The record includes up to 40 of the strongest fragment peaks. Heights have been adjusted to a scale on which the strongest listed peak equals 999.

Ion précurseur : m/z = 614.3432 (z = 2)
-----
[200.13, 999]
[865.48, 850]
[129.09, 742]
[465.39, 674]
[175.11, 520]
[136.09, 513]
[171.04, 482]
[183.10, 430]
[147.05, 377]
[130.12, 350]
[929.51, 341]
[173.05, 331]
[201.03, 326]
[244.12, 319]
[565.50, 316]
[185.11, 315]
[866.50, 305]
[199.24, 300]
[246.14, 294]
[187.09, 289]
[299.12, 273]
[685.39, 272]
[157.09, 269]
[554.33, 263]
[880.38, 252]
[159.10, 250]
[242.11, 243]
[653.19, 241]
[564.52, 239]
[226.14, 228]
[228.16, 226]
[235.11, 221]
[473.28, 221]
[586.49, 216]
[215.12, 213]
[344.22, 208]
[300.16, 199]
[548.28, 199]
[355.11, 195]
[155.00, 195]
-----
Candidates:
* AQVPM(+15.99)VLTAGPK	0.99
Precursor error: +2.1 ppm; Explained intensity: 39%; Organism: Mus musculus; Neutral mass: 1226.672 Da
Ions assigned: 129.09 -> y1-H2O; 147.05 -> y1; 183.10 -> b2-NH3; 200.13 -> b2; 226.14 -> y2-H2O; 244.12 -> y2; 299.12 -> b3; 355.11 -> y4-NH3; 465.39 -> y9 2+; 473.28 -> y5; 586.49 -> y6; 685.39 -> y7; 929.51 -> y9

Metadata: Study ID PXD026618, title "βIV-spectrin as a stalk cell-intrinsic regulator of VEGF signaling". The sample was prepared from Mus musculus. Experimental condition: material: endothelial cells. For these measurements the instrument was Orbitrap Fusion Lumos. Fragment masses are of low resolution, good to about 0.5 m/z.